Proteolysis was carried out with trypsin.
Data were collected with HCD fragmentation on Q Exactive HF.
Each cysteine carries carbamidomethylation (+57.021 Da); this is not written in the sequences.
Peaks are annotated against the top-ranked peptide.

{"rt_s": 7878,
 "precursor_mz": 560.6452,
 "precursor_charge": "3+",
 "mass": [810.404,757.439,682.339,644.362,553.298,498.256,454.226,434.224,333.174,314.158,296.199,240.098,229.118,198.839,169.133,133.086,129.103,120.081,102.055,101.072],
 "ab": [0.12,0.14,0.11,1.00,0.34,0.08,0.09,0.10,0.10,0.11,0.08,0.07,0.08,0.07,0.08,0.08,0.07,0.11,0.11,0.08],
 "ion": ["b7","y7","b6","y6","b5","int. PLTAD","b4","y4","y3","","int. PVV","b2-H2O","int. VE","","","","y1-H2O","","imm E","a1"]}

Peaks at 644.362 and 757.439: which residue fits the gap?
The match is leucine or isoleucine (L/I): gap 113.077, residue mass 113.084.

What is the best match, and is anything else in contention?
QEPVVEQLLPLTADK
Estimated probability: 0.99

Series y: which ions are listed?
y3, y4, y6 and y7.

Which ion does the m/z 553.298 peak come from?
At m/z 553.298: b5, corresponding to the first 5 residues (QEPVV), charge 1+.